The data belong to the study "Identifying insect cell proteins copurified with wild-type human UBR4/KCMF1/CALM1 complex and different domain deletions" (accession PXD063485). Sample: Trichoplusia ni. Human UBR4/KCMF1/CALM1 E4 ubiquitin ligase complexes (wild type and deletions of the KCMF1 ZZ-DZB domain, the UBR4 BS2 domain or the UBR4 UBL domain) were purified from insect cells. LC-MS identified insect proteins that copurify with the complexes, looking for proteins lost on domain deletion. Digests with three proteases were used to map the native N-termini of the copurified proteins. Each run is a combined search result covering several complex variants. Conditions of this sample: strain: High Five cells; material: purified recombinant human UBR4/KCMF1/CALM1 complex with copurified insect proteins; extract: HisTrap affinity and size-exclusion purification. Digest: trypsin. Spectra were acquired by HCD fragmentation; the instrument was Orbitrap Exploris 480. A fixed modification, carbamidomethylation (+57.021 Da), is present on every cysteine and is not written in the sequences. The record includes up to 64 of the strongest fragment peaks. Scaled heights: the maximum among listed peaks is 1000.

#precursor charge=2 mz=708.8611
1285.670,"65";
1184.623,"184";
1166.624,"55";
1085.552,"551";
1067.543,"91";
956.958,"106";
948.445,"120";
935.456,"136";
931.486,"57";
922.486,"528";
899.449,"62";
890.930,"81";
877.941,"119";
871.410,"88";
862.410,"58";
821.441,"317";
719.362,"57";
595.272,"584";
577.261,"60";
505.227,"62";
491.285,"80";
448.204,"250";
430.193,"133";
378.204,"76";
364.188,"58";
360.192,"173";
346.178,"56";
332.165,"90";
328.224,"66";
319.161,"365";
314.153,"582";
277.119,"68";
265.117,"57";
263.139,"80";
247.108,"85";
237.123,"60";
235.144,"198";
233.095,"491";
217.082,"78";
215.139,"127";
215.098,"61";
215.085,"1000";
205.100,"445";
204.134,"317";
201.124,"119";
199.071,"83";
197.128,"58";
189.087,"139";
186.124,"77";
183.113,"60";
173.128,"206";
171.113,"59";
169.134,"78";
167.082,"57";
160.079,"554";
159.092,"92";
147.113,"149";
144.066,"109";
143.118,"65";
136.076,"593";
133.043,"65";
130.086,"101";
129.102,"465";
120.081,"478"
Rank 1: MTVYTLLFEDGK (firm, 99%)
Theoretical neutral mass: 1415.7007 Da; Precursor mass error: +4.9 ppm; Backbone bonds with an ion: 10 of 11; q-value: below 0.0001; Protein: Uncharacterized protein LOC113498449 (LOC113498449, A0A7E5W0W7); Protein positions: 1450-1461; Taxon: Trichoplusia ni; Measured neutral mass: 1415.708 Da; Order taken from the database: none
Assignments: [(120.081, "F immonium"), (129.102, "y1-H2O"), (130.086, "y1-NH3"), (136.076, "Y immonium"), (147.113, "y1"), (173.128, "internal TV-CO"), (183.113, "internal TV-H2O"), (186.124, "y2-H2O"), (197.128, "internal TL-H2O"), (201.124, "internal TV"), (204.134, "y2"), (205.100, "a2"), (215.085, "b2-H2O"), (215.139, "internal TL"), (233.095, "b2"), (235.144, "internal VY-CO"), (237.123, "internal YT-CO"), (247.108, "internal YT-H2O"), (263.139, "internal VY"), (265.117, "internal YT"), (277.119, "internal FE"), (314.153, "b3-H2O"), (319.161, "y3"), (328.224, "internal TLL"), (332.165, "b3"), (346.178, "internal TVY-H2O"), (360.192, "internal YTL-H2O"), (364.188, "internal TVY"), (378.204, "internal YTL"), (430.193, "y4-H2O"), (448.204, "y4"), (491.285, "internal YTLL"), (505.227, "internal LFED"), (577.261, "y5-H2O"), (595.272, "y5"), (821.441, "y7"), (922.486, "y8"), (1067.543, "y9-H2O"), (1085.552, "y9"), (1184.623, "y10"), (1285.670, "y11")]